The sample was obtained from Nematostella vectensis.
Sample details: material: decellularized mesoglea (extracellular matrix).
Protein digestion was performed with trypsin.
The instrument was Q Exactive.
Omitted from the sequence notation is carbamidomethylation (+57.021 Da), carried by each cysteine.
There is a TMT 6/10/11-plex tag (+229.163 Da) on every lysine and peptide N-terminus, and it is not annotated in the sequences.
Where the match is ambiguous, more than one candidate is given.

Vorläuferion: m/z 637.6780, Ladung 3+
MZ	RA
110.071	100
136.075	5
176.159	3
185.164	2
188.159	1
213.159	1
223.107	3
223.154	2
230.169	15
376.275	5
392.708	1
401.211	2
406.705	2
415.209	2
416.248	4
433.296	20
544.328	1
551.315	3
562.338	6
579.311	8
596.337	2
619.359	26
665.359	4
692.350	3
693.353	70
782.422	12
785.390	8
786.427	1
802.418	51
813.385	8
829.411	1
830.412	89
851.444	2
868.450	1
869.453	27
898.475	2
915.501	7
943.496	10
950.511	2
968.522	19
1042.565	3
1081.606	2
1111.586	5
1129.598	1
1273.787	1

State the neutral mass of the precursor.
It comes to 1910.012 Da, via (m/z − 1.00728) × 3.

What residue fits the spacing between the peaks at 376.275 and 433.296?
A difference of 57.021 is observed; it matches glycine (G), residue mass 57.021.

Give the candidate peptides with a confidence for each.
* WYNHIVSYGEGK (prob. 0.99)

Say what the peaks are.
H immonium at 110.07 | Y immonium at 136.08 | internal IV-CO at 185.16 | internal IV at 213.16 | whole tag at 230.17 | y(1) at 376.28 | b(4)-H2O++ at 406.71 | b(1) at 416.25 | y(2) at 433.30 | y(3)-H2O at 544.33 | a(2) at 551.32 | y(3) at 562.34 | b(2) at 579.31 | y(4) at 619.36 | a(3) at 665.36 | b(3) at 693.35 | y(5) at 782.42 | a(4) at 802.42 | b(4)-NH3 at 813.39 | b(4) at 830.41 | y(6)-H2O at 851.44 | y(6) at 869.45 | a(5) at 915.50 | b(5) at 943.50 | y(7)-H2O at 950.51 | y(7) at 968.52 | b(6) at 1042.57 | y(8) at 1081.61 | b(7)-H2O at 1111.59 | b(7) at 1129.60

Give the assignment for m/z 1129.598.
Ion b(7) is the peak at m/z 1129.598: the first 7 residues (WYNHIVS), charge 1+.

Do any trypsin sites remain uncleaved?
No.

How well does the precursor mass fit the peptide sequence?
Against the calculated m/z of 637.6770, the error is +1.5 ppm.

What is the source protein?
Elongation factor 1 beta central acidic region eukaryote domain-containing protein (NEMVEDRAFT_v1g173281, A7SQR0), residues 55 to 66.